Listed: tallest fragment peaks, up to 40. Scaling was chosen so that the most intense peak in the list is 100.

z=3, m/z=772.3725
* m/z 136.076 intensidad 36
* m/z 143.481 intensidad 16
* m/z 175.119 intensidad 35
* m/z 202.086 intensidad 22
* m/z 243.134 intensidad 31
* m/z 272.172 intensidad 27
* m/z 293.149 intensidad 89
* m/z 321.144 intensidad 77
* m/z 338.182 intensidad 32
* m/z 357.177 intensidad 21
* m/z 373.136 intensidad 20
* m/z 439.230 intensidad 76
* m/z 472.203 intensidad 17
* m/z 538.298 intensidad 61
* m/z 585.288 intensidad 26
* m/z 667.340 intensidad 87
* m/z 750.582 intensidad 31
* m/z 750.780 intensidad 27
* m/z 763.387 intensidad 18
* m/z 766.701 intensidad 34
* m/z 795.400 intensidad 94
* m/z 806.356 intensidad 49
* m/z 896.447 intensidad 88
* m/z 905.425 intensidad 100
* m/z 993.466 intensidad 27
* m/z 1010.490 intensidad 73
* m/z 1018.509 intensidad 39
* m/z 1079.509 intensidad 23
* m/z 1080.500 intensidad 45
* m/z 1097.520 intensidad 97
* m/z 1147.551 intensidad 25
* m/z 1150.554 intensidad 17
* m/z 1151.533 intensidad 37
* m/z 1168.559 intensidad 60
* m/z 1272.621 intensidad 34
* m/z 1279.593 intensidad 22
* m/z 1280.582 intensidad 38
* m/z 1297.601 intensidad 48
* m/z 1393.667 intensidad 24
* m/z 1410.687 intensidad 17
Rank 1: (+28.03)-YELDQEVIEASNTQEVTYR
Posterior probability: 90%
Close rivals: none found
Chemical formula: C100H155N25O38 | Precursor error: -0.4 ppm | Bond coverage: 14 of 18 | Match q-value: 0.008 | From protein: Chromosome condensation protein dpy-27 (dpy-27, P48996) | Protein's organism: Caenorhabditis elegans | Order not fixed by the main ion series: Y1-E2, L3-E6
Labelled peaks:
ion	m/z
b7	905.43
y9	1097.52
y6	795.40
a2	293.15
y7	896.45
y5	667.34
b2	321.14
y3	439.23
y8	1010.49
y4	538.30
y10	1168.56
b6	806.36
y11	1297.60
y9-NH3	1080.50
b8	1018.51
y11-NH3	1280.58
y10-NH3	1151.53
imm. Y	136.08
y1	175.12
prec-NH3 3+	766.70
y2	338.18
int. EL	243.13
y8-NH3	993.47
b9	1147.55
y12-NH3	1393.67
y9-H2O	1079.51
y11-H2O	1279.59
int. LDQ	357.18
int. DQE	373.14
y10-H2O	1150.55
y12	1410.69
int. DQEV	472.20

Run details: This sample is of Caenorhabditis elegans origin. Recorded for this sample: treatment: BS3 cross-linking; dose: 0.5 mM BS3; extract: in-gel trypsin digest of cross-linked bands. The protein sample was treated with trypsin for digestion. The mass spectrometer was Orbitrap Ascend.